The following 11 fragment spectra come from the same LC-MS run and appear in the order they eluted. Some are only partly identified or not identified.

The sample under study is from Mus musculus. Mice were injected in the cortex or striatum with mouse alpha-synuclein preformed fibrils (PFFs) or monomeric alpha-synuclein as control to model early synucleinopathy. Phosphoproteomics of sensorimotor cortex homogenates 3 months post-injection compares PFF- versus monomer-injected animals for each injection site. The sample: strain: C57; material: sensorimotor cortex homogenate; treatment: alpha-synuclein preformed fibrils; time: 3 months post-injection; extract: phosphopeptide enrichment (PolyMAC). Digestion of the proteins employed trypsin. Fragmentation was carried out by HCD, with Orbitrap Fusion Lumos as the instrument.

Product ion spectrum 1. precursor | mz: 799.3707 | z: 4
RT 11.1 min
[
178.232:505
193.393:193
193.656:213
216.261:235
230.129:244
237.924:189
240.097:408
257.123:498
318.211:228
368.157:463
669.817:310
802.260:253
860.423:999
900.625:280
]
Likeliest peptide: [-17.0265]-QQQQQQQQQQSQQQSQQQQPQSSQGTR
Probability: 60%
Ion assignments: 860.423 y8, 240.097 b2, 368.157 b3

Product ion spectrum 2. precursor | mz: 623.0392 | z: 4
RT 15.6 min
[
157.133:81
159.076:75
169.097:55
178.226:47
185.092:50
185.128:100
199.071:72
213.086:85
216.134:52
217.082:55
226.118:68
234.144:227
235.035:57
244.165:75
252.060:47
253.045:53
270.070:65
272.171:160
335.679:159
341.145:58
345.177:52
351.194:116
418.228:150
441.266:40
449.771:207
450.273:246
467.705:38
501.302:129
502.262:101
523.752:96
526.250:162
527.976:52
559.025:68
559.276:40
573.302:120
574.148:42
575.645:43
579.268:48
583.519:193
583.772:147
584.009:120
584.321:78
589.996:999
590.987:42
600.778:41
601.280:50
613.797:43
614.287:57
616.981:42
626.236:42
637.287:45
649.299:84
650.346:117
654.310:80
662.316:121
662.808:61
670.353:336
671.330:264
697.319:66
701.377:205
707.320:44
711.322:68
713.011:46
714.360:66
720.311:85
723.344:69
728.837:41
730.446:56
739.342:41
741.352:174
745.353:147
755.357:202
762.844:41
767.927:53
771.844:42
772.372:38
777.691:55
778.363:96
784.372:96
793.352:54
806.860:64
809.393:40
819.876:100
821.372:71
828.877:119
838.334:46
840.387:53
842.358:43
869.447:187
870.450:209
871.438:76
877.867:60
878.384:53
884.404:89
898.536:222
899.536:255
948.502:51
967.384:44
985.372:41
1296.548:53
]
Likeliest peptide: ASPDQNASTHT[+79.9663]PQSSAKPSVPSSK
Probability: 45%
Other possibilities: ASPDQNAS[+79.9663]THTPQSSAKPSVPSSK [20%]; ASPDQNAST[+79.9663]HTPQSSAKPSVPSSK [10%]; AS[+79.9663]PDQNASTHTPQSSAKPSVPSSK [5%]
Protein match: Clathrin interactor 1 (Clint1, Q99KN9)
Taxon: Mus musculus
Ion assignments, taking the likeliest candidate: 234.144 y2, 418.228 y4, 701.377 y7, 351.194 y7++, 650.346 y13++, 777.691 y22+++, 583.519 y22++++, 159.076 b2, 216.134 y2-H2O, 583.772 y22++++ isotope

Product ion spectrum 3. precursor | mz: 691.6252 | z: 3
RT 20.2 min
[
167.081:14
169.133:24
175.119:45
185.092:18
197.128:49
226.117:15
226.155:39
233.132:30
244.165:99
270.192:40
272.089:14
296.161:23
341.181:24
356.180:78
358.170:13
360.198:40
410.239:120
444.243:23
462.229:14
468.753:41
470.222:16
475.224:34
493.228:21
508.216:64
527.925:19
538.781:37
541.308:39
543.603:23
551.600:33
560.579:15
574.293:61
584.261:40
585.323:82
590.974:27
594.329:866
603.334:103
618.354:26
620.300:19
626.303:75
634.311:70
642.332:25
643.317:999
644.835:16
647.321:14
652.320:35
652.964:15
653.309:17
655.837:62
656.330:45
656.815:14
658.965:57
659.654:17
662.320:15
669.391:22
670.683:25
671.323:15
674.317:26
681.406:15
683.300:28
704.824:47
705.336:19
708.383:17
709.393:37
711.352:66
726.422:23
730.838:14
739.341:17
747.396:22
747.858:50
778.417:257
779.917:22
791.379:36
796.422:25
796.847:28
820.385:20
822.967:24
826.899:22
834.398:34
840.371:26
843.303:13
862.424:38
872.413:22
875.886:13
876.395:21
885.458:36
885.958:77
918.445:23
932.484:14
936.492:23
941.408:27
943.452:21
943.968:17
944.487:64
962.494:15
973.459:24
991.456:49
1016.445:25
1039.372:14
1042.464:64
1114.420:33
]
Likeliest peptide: [-17.0265]-QIASDS[+79.9663]PHAS[+79.9663]PKHVDANR
Probability: 90%
Intensity explained: 14%
Cleavages seen: 8 of 17
Protein match: Protein TANC2 (Tanc2, A2A690)
Taxon: Mus musculus
Ion assignments: 175.119 y1, 360.198 y3, 475.224 y4, 574.293 y5, 711.352 y6, 356.180 y6++, 936.492 y8, 468.753 y8++, 704.824 y12++, 296.161 b3, 538.781 y10-H3PO4++, 655.837 y12-H3PO4++, 739.341 y13-H3PO4++, 796.847 y14-H3PO4++, 840.371 y15-H3PO4++, 875.886 y16-H3PO4++, 197.128 a2, 658.965 parent-H3PO4+++, 876.395 y16-H3PO4++ isotope

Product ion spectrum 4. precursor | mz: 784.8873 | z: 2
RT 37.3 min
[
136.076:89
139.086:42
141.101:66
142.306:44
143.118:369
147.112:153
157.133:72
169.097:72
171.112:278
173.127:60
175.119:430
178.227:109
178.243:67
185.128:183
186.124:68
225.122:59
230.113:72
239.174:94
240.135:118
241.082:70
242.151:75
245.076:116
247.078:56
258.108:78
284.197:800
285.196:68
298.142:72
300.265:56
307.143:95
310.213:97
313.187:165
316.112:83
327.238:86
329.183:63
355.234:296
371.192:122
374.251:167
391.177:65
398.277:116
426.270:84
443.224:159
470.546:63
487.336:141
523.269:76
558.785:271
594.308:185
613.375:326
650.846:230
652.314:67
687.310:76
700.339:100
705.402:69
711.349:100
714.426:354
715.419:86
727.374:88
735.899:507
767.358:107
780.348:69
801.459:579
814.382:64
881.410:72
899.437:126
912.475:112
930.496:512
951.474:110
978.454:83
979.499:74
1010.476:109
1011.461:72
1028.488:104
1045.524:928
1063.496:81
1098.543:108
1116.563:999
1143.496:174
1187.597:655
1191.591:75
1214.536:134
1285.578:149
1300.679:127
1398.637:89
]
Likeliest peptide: GILAADESTGS[+79.9663]IAKR
Probability: 99%
Intensity explained: 74%
Cleavages seen: 10 of 14
Ion assignments: 175.119 y1, 374.251 y3, 487.336 y4, 711.349 y6, 899.437 y8, 1028.488 y9, 1143.496 y10, 1214.536 y11, 1285.578 y12, 171.112 b2, 284.197 b3, 355.234 b4, 426.270 b5, 613.375 y6-H3PO4, 714.426 y7-H3PO4, 801.459 y8-H3PO4, 881.410 y8-H2O, 930.496 y9-H3PO4, 1010.476 y9-H2O, 1011.461 y9-NH3, 1045.524 y10-H3PO4, 523.269 y10-H3PO4++, 1116.563 y11-H3PO4, 558.785 y11-H3PO4++, 1187.597 y12-H3PO4, 594.308 y12-H3PO4++, 1300.679 y13-H3PO4, 650.846 y13-H3PO4++, 143.118 a2, 327.238 a4, 398.277 a5, 735.899 parent-H3PO4++, 157.133 int LA-CO, 185.128 int LA, 245.076 int DE, 258.108 int AAD, 316.112 int ADE, 371.192 int LAAD

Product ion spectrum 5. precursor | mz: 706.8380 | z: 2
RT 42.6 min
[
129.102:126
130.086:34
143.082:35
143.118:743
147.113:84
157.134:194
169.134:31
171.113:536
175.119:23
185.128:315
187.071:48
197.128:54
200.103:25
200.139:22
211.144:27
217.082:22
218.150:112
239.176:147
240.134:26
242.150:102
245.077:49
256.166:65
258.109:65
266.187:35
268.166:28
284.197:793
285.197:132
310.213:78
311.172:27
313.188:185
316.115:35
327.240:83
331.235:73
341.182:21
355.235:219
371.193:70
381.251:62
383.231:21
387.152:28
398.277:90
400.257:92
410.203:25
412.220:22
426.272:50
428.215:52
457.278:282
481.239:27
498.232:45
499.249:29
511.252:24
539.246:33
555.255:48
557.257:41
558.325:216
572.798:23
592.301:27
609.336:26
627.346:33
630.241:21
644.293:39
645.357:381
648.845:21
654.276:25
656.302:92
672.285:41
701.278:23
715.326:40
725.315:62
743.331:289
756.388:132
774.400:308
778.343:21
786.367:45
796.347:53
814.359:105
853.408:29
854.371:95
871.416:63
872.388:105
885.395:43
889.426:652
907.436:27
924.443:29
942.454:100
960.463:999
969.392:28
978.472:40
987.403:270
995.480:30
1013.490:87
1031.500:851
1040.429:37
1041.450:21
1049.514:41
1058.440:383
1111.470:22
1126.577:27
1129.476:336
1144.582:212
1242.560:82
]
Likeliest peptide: GILAADESTGS[+79.9663]IAK
Probability: 99%
Intensity explained: 79%
Cleavages seen: 11 of 13
Ion assignments: 147.113 y1, 218.150 y2, 331.235 y3, 498.232 y4, 555.255 y5, 656.302 y6, 743.331 y7, 987.403 y9, 1058.440 y10, 1129.476 y11, 1242.560 y12, 171.113 b2, 284.197 b3, 355.235 b4, 426.272 b5, 129.102 y1-H2O, 130.086 y1-NH3, 200.139 y2-H2O, 400.257 y4-H3PO4, 457.278 y5-H3PO4, 558.325 y6-H3PO4, 645.357 y7-H3PO4, 774.400 y8-H3PO4, 854.371 y8-H2O, 889.426 y9-H3PO4, 969.392 y9-H2O, 960.463 y10-H3PO4, 1040.429 y10-H2O, 1031.500 y11-H3PO4, 1111.470 y11-H2O, 1144.582 y12-H3PO4, 572.798 y12-H3PO4++, 266.187 b3-H2O, 143.118 a2, 327.240 a4, 398.277 a5, 143.082 int AA, 157.134 int LA-CO, 185.128 int LA, 187.071 int AD, 217.082 int ES, 245.077 int DE, 256.166 int LAA, 258.109 int AAD, 316.115 int ADE, 371.193 int LAAD, 387.152 int AADE

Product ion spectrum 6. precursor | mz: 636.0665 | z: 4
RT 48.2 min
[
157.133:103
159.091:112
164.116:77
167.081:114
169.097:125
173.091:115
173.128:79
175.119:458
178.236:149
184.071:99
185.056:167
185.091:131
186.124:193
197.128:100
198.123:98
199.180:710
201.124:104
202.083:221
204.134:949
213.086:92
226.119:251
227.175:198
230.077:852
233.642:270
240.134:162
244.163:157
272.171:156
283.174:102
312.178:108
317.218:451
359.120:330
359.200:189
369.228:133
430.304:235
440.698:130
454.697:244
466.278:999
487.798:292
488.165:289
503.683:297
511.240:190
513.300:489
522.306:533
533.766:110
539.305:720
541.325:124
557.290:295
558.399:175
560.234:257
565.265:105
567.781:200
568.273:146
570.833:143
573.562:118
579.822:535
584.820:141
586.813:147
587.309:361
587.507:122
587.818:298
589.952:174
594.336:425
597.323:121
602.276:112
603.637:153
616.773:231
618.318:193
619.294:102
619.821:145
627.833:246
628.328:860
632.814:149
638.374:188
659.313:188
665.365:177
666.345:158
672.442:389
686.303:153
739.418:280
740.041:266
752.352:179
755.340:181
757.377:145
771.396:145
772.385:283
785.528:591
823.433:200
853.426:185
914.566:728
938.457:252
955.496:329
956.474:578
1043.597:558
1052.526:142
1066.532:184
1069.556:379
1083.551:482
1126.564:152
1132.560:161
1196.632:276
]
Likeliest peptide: ILATEDRS[+79.9663]EHLIQTDTVNLHR
Probability: 55%
Other possibilities: ILAT[+79.9663]EDRSEHLIQTDTVNLHR [45%]
Protein match: Ras-related protein Rab-9A (Rab9a, Q9R0M6)
Taxon: Mus musculus
Ion assignments, taking the likeliest candidate: 175.119 y1, 312.178 y2, 539.305 y4, 638.374 y5, 739.418 y6, 955.496 y8, 1083.551 y9, 1196.632 y10, 227.175 b2, 616.773 b10++, 1066.532 y9-NH3, 533.766 y9-NH3++, 567.781 b10-H3PO4++, 199.180 a2

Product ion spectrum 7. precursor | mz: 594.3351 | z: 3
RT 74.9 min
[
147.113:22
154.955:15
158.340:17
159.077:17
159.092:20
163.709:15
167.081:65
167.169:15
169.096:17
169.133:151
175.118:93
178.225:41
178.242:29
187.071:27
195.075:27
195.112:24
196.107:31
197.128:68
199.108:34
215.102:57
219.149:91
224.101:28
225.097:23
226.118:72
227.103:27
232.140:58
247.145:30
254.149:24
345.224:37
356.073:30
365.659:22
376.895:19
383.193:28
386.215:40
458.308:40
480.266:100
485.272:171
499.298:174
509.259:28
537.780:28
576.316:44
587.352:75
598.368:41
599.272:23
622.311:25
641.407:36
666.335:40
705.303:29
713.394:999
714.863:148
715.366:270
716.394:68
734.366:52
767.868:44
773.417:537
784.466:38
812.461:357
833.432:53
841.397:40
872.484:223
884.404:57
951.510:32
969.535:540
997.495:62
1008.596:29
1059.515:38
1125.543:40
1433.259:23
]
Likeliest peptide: RTGAIVDVPVGEELLGR
Probability: 99%
Intensity explained: 66%
Cleavages seen: 13 of 16
Protein match: ATP synthase F(1) complex subunit alpha, mitochondrial (Atp5f1a, Q03265)
Taxon: Mus musculus
Ion assignments: 175.118 y1, 232.140 y2, 345.224 y3, 458.308 y4, 587.352 y5, 716.394 y6, 773.417 y7, 872.484 y8, 969.535 y9, 485.272 y9++, 386.215 b4, 499.298 b5, 598.368 b6, 713.394 b7, 812.461 b8, 784.466 a8, 159.077 int TG, 169.133 int VP-CO, 187.071 int GE, 197.128 int VP, 215.102 int VD, 254.149 int PVG, 383.193 int PVGE

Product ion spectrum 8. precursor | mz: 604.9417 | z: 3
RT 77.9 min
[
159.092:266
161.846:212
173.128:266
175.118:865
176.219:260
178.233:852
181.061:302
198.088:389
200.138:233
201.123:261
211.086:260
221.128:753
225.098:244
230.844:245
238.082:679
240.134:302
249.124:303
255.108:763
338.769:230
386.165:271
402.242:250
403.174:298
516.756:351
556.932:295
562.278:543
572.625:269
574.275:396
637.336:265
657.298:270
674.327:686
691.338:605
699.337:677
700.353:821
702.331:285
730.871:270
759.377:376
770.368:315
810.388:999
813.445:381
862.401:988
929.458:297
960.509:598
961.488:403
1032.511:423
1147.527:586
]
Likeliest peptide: S[+79.9663]QGLSLDAVYHC[+57.0215]LNR
Probability: 99%
Intensity explained: 40%
Cleavages seen: 10 of 14
Protein match: WD repeat and FYVE domain-containing protein 3 (Wdfy3, Q6VNB8)
Taxon: Mus musculus
Ion assignments: 175.118 y1, 402.242 y3, 562.278 y4, 699.337 y5, 862.401 y6, 1032.511 y8, 516.756 y8++, 1147.527 y9, 574.275 y9++, 674.327 y11++, 730.871 y12++, 759.377 y13++, 198.088 b2-H3PO4, 255.108 b3-H3PO4, 657.298 b12-H3PO4++

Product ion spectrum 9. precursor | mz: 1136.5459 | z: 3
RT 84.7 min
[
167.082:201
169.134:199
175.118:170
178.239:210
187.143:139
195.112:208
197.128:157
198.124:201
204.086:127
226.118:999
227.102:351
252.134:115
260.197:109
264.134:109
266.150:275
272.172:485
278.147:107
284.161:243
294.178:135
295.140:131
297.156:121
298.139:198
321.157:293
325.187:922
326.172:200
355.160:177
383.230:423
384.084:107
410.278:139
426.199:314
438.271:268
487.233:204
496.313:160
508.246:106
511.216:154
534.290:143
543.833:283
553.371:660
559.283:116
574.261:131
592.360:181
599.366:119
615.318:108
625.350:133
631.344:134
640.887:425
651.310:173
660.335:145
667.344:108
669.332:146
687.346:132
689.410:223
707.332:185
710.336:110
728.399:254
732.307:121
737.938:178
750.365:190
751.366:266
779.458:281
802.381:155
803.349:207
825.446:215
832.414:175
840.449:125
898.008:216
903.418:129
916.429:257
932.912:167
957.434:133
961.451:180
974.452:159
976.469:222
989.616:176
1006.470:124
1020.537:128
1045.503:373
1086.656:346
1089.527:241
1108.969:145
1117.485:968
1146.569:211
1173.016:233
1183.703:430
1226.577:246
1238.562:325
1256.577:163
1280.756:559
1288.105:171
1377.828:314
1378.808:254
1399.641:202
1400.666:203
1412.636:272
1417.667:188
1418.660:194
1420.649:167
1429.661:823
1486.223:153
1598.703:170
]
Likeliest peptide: YSVHSIDTAATSTT[+79.9663]PPGS[+79.9663]PPPPPPLPEPPVLK
Probability: 40%
Other possibilities: YSVHSIDTAATS[+79.9663]TTPPGS[+79.9663]PPPPPPLPEPPVLK [20%]; YSVHSIDTAATST[+79.9663]TPPGS[+79.9663]PPPPPPLPEPPVLK [15%]; YSVHSIDTAAT[+79.9663]STTPPGS[+79.9663]PPPPPPLPEPPVLK [10%]
Protein match: Death-inducer obliterator 1 (Dido1, Q8C9B9)
Taxon: Mus musculus
Ion assignments, taking the likeliest candidate: 260.197 y2, 553.371 y5, 779.458 y7, 989.616 y9, 1086.656 y10, 543.833 y10++, 1183.703 y11, 592.360 y11++, 1280.756 y12, 640.887 y12++, 1377.828 y13, 689.410 y13++, 737.938 y14++, 1417.667 y27++, 487.233 b4, 574.261 b5, 687.346 b6, 802.381 b7, 903.418 b8, 974.452 b9, 1045.503 b10, 438.271 y8-NH3++, 898.008 y18-H3PO4++, 669.332 b6-H2O, 252.134 int PPG, 534.290 int PPLPE, 631.344 int PPPLPE

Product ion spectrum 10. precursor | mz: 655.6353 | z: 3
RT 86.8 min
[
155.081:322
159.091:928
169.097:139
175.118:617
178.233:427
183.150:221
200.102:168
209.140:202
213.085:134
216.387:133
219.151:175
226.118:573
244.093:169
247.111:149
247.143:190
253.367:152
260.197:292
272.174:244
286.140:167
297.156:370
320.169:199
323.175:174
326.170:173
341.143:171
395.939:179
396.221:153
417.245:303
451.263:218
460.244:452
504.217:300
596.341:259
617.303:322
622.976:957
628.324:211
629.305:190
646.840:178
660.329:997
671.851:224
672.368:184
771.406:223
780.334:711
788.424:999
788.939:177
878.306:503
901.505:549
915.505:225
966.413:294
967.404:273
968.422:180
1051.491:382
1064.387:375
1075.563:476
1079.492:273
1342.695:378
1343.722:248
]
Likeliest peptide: RYS[+79.9663]DFEWLKNELER
Probability: 99%
Intensity explained: 48%
Cleavages seen: 7 of 13
Protein match: Sorting nexin-12 (Snx12, O70493)
Taxon: Mus musculus
Ion assignments: 175.118 y1, 417.245 y3, 660.329 y5, 788.424 y6, 901.505 y7, 451.263 y7++, 320.169 b2, 878.306 b6, 1064.387 b7, 771.406 y6-NH3, 504.217 b4-H3PO4, 780.334 b6-H3PO4, 966.413 b7-H3PO4, 1079.492 b8-H3PO4, 622.976 parent-H3PO4+++, 244.093 int NE, 159.091 immonium W

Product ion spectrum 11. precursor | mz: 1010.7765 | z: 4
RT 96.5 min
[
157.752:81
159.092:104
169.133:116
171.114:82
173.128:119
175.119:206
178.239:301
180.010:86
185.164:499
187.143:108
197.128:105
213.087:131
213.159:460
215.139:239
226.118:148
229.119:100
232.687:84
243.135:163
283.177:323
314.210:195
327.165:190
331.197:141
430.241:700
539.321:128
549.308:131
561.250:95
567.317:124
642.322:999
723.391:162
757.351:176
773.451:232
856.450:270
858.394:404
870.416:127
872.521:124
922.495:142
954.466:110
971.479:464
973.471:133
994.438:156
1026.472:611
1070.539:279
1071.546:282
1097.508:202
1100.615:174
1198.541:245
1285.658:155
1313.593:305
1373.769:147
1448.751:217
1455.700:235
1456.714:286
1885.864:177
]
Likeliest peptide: VLTPTQVMNRPSSISWDGLDPGKLYTLVLTDPDAPSR
Probability: 90%
Intensity explained: 45%
Cleavages seen: 9 of 36
Protein match: Phosphatidylethanolamine-binding protein 1 (Pebp1, P70296)
Taxon: Mus musculus
Ion assignments: 175.119 y1, 430.241 y4, 642.322 y6, 757.351 y7, 858.394 y8, 971.479 y9, 1070.539 y10, 213.159 b2, 314.210 b3, 954.466 y9-NH3, 185.164 a2, 283.177 int PGK, 327.165 int PTQ, 159.092 immonium W, 1071.546 y10 isotope